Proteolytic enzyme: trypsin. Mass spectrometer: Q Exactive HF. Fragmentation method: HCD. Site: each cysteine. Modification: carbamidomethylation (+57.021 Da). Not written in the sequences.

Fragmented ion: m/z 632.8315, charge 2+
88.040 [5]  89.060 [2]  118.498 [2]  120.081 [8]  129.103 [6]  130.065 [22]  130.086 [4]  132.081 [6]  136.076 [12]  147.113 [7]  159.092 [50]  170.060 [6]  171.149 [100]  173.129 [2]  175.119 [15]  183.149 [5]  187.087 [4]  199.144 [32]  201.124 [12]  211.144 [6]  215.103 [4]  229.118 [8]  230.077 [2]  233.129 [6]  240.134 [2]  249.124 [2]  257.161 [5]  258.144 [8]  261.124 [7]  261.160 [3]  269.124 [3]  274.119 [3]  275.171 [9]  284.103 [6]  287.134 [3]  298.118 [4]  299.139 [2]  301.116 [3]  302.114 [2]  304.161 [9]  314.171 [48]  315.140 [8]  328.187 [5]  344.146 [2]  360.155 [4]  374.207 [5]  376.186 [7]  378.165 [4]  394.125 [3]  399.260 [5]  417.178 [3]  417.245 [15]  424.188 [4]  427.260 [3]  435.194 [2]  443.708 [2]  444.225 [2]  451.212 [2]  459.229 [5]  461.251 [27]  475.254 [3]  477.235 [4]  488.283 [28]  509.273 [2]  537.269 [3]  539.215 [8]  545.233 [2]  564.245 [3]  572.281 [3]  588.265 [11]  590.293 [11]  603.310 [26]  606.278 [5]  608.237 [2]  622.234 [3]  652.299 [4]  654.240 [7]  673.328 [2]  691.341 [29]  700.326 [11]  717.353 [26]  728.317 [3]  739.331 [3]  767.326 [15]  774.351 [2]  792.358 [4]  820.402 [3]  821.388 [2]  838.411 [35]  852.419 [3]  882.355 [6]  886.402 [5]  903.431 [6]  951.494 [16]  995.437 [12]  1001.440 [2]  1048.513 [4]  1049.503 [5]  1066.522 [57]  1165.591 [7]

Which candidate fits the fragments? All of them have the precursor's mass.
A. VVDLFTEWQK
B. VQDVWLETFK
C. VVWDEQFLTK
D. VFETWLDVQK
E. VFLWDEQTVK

A
Matches among the b and y ions: 12 for A, 2 for B, 4 for C, 5 for D and 2 for E.

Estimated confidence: 99%
Fragment matches: 88.040 Imm-D; 120.081 Imm-F; 129.103 y1-H2O; 130.086 y1-NH3; 147.113 y1; 159.092 Imm-W; 171.149 a2; 199.144 b2; 201.124 int DL-CO; 215.103 int VD; 229.118 int DL; 249.124 int FT; 257.161 y2-H2O; 258.144 y2-NH3; 261.160 int LF; 275.171 y2; 314.171 b3; 328.187 int VDL; 360.155 int FTE-H2O; 376.186 int DLF; 378.165 int FTE; 399.260 a4; 417.178 int TEW; 427.260 b4; 444.225 y3-NH3; 461.251 y3; 475.254 int VDLF; 477.235 int DLFT; 545.233 int TEWQ; 564.245 int FTEW; 572.281 y4-H2O; 590.293 y4; 673.328 y5-H2O; 691.341 y5; 820.402 y6-H2O; 821.388 y6-NH3; 838.411 y6; 951.494 y7; 1048.513 y8-H2O; 1049.503 y8-NH3; 1066.522 y8; 1165.591 y9
Probable co-eluting peptide: LPYYDDLDWNDAIER [z=3] - 175.119 y1; 211.144 b2; 304.161 y2; 374.207 b3; 417.245 y3; 488.283 y4; 537.269 b4; 603.310 y5; 652.299 b5; 717.353 y6; 767.326 b6; 903.431 y7; 995.437 b8